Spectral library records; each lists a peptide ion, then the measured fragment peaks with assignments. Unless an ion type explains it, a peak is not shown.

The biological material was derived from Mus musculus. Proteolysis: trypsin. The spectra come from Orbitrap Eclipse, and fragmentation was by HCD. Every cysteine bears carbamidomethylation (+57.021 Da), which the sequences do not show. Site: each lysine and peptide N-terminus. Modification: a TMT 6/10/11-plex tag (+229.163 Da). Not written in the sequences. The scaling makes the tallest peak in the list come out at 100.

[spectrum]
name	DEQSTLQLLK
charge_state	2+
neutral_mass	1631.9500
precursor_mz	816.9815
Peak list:
m/z = 230.170 h = 100 id = whole tag, m/z = 242.150 h = 5 id = internal LQ, m/z = 345.197 h = 31 id = b1, m/z = 376.275 h = 53 id = y1
m/z = 446.244 h = 15 id = a2, m/z = 474.239 h = 25 id = b2, m/z = 489.359 h = 26 id = y2, m/z = 574.302 h = 11 id = a3
m/z = 602.297 h = 23 id = b3, m/z = 602.443 h = 15 id = y3, m/z = 661.334 h = 7 id = a4, m/z = 671.319 h = 5 id = b4-H2O
m/z = 689.329 h = 19 id = b4, m/z = 713.475 h = 5 id = y4-NH3, m/z = 730.501 h = 9 id = y4, m/z = 762.382 h = 10 id = a5
m/z = 772.366 h = 13 id = b5-H2O, m/z = 790.377 h = 29 id = b5, m/z = 843.585 h = 9 id = y5, m/z = 875.466 h = 9 id = a6
m/z = 885.450 h = 9 id = b6-H2O, m/z = 903.460 h = 25 id = b6, m/z = 944.632 h = 4 id = y6, m/z = 1003.524 h = 8 id = a7
m/z = 1013.508 h = 3 id = b7-H2O, m/z = 1031.519 h = 41 id = b7, m/z = 1031.662 h = 6 id = y7, m/z = 1144.602 h = 16 id = b8
m/z = 1159.723 h = 3 id = y8, m/z = 1257.686 h = 5 id = b9, m/z = 1288.764 h = 4 id = y9
Estimated probability: 99%

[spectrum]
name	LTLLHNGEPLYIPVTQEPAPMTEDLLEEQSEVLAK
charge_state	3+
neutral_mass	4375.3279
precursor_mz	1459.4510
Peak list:
m/z = 110.071 h = 34 id = immonium H, m/z = 136.076 h = 12 id = immonium Y, m/z = 169.097 h = 12 id = internal PA, m/z = 169.133 h = 21 id = internal PV-CO
m/z = 183.149 h = 25 id = internal PL-CO, m/z = 197.128 h = 21 id = internal PV, m/z = 201.106 h = 15 id = internal PM-CO, m/z = 211.144 h = 20 id = internal PL
m/z = 229.100 h = 16 id = internal PM, m/z = 230.113 h = 16 id = internal TQ, m/z = 230.170 h = 96 id = whole tag, m/z = 231.097 h = 10 id = internal TE
m/z = 258.108 h = 10 id = internal QE, m/z = 280.165 h = 10 id = internal PVT-H2O, m/z = 298.176 h = 12 id = internal PVT, m/z = 312.137 h = 14 id = internal PMT-H2O
m/z = 315.259 h = 16 id = a1, m/z = 330.148 h = 12 id = internal PMT, m/z = 343.254 h = 22 id = b1, m/z = 346.124 h = 14 id = internal TED
m/z = 359.156 h = 9 id = internal TQE, m/z = 374.207 h = 17 id = internal PLY, m/z = 376.276 h = 57 id = y1, m/z = 404.268 h = 13 id = b5++
m/z = 426.235 h = 9 id = internal PVTQ, m/z = 426.292 h = 9 id = b2-H2O, m/z = 444.302 h = 42 id = b2, m/z = 447.313 h = 44 id = y2
m/z = 461.289 h = 23 id = b6++, m/z = 489.800 h = 17 id = b7++, m/z = 529.391 h = 15 id = a3, m/z = 545.810 h = 11 id = b8-NH3++
m/z = 554.321 h = 43 id = b8++, m/z = 557.385 h = 71 id = b3, m/z = 560.396 h = 37 id = y3, m/z = 574.217 h = 28 id = internal PMTED
m/z = 594.335 h = 11 id = b9-NH3++, m/z = 602.848 h = 25 id = b9++, m/z = 642.475 h = 9 id = a4, m/z = 659.465 h = 14 id = y4
m/z = 670.470 h = 100 id = b4, m/z = 779.534 h = 11 id = a5, m/z = 788.508 h = 13 id = y5, m/z = 807.528 h = 33 id = b5
m/z = 875.539 h = 14 id = y6, m/z = 921.569 h = 15 id = b6, m/z = 978.590 h = 9 id = b7, m/z = 1079.641 h = 14 id = a8
m/z = 1107.635 h = 31 id = b8, m/z = 1108.637 h = 32 id = b8 isotope, m/z = 1132.635 h = 8 id = y8, m/z = 1133.646 h = 9 id = y8 isotope
m/z = 1480.831 h = 9 id = b11, m/z = 1481.832 h = 14 id = b11 isotope
Estimated probability: 99%

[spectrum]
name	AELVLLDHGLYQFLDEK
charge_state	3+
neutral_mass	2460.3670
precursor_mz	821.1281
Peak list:
m/z = 110.071 h = 63 id = immonium H, m/z = 120.081 h = 22 id = immonium F, m/z = 136.076 h = 35 id = immonium Y, m/z = 195.088 h = 7 id = internal HG
m/z = 230.170 h = 100 id = whole tag, m/z = 273.212 h = 10 id = a1, m/z = 310.114 h = 9 id = internal DHG, m/z = 376.276 h = 68 id = y1
m/z = 423.198 h = 6 id = internal LDHG, m/z = 430.249 h = 14 id = b2, m/z = 505.318 h = 34 id = y2, m/z = 543.334 h = 23 id = b3
m/z = 560.832 h = 15 id = b8++, m/z = 589.343 h = 31 id = b9++, m/z = 620.346 h = 14 id = y3, m/z = 642.403 h = 40 id = b4
m/z = 645.884 h = 11 id = b10++, m/z = 733.428 h = 11 id = y4, m/z = 755.487 h = 38 id = b5, m/z = 868.568 h = 12 id = b6
m/z = 880.498 h = 23 id = y5, m/z = 983.597 h = 51 id = b7, m/z = 1008.555 h = 8 id = y6, m/z = 1171.617 h = 9 id = y7
Estimated probability: 99%

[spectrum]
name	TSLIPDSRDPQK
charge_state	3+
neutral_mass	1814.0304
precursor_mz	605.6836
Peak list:
m/z = 230.170 h = 100 id = whole tag, m/z = 303.223 h = 5 id = a1, m/z = 331.218 h = 9 id = b1, m/z = 359.168 h = 10 id = internal DSR
m/z = 376.276 h = 37 id = y1, m/z = 418.250 h = 17 id = b2, m/z = 480.277 h = 17 id = y6++, m/z = 487.308 h = 6 id = y2-NH3
m/z = 503.339 h = 12 id = a3, m/z = 531.334 h = 27 id = b3, m/z = 601.387 h = 23 id = y3, m/z = 644.418 h = 11 id = b4
m/z = 856.499 h = 5 id = b6
Estimated probability: 99%

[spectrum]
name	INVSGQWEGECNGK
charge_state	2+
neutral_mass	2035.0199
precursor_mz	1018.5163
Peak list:
m/z = 159.092 h = 3 id = immonium W, m/z = 186.124 h = 3 id = internal NV-CO, m/z = 214.118 h = 3 id = internal NV, m/z = 230.170 h = 100 id = whole tag
m/z = 273.119 h = 2 id = internal SGQ, m/z = 275.081 h = 1 id = internal CN, m/z = 298.119 h = 1 id = internal WE-H2O, m/z = 315.259 h = 20 id = a1
m/z = 316.129 h = 1 id = internal WE, m/z = 343.254 h = 18 id = b1, m/z = 376.276 h = 9 id = y1, m/z = 429.302 h = 5 id = a2
m/z = 433.297 h = 8 id = y2, m/z = 457.297 h = 28 id = b2, m/z = 528.370 h = 10 id = a3, m/z = 530.312 h = 1 id = y3-NH3
m/z = 547.340 h = 4 id = y3, m/z = 556.365 h = 7 id = b3, m/z = 615.402 h = 2 id = a4, m/z = 643.397 h = 5 id = b4
m/z = 690.344 h = 1 id = y4-NH3, m/z = 700.418 h = 4 id = b5, m/z = 707.370 h = 4 id = y4, m/z = 800.481 h = 4 id = a6
m/z = 828.476 h = 5 id = b6, m/z = 836.411 h = 1 id = y5, m/z = 893.433 h = 5 id = y6, m/z = 986.560 h = 2 id = a7
m/z = 1014.556 h = 1 id = b7, m/z = 1015.557 h = 1 id = b7 isotope, m/z = 1022.475 h = 2 id = y7, m/z = 1208.552 h = 1 id = y8
Estimated probability: 99%

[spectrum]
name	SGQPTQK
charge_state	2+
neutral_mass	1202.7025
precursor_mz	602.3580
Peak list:
m/z = 230.170 h = 100 id = whole tag, m/z = 289.207 h = 4 id = a1, m/z = 317.202 h = 6 id = b1, m/z = 346.228 h = 5 id = a2
m/z = 374.223 h = 13 id = b2, m/z = 376.275 h = 20 id = y1, m/z = 474.287 h = 13 id = a3, m/z = 502.282 h = 17 id = b3
m/z = 504.334 h = 8 id = y2, m/z = 593.353 h = 11 id = precursor-H2O++, m/z = 605.381 h = 4 id = y3, m/z = 700.382 h = 4 id = b5
m/z = 702.434 h = 20 id = y4, m/z = 828.440 h = 5 id = b6
Estimated probability: 99%